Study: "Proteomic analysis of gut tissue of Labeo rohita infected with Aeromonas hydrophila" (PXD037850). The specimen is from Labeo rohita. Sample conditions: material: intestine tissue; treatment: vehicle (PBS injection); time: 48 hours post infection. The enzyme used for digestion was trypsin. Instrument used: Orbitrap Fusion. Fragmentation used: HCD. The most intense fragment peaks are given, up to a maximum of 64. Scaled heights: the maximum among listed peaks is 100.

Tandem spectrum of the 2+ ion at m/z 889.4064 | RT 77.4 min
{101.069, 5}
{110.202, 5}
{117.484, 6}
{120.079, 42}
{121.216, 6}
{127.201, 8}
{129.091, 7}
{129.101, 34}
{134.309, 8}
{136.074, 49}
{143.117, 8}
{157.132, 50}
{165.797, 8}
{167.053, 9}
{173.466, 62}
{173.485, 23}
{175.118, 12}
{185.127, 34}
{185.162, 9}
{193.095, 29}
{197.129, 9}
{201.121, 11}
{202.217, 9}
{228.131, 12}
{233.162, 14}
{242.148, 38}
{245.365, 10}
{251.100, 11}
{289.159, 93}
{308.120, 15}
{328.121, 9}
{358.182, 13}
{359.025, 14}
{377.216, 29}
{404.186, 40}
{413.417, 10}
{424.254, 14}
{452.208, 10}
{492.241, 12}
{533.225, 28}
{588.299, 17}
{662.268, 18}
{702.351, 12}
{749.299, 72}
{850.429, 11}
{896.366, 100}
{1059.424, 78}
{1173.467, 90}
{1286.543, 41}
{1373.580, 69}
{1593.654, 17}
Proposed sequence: ALGYSLNYFSEEN[Deamidated]GGR
Certainty: secure
Calculated mass: 1776.7955 Da
Precursor error: +1.5 ppm
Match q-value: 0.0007
Protein match: Collagen alpha-6(VI) chain (H4Q32_017381, A0ABQ8LZM1)
Protein's organism: Labeo rohita
Measured neutral mass: 1776.798 Da
Residues the ladder does not order: A1-L2
Peaks accounted for:
m/z 120.079: Imm-F
m/z 136.074: Imm-Y
m/z 157.132: a2
m/z 175.118: y1
m/z 185.127: b2
m/z 201.121: SL internal
m/z 228.131: LN internal
m/z 242.148: b3
m/z 251.100: YS internal
m/z 289.159: y3
m/z 308.120: GYS internal
m/z 404.186: y4
m/z 492.241: b5
m/z 533.225: y5
m/z 662.268: y6
m/z 749.299: y7
m/z 896.366: y8
m/z 1059.424: y9
m/z 1173.467: y10
m/z 1286.543: y11
m/z 1373.580: y12
m/z 1593.654: y14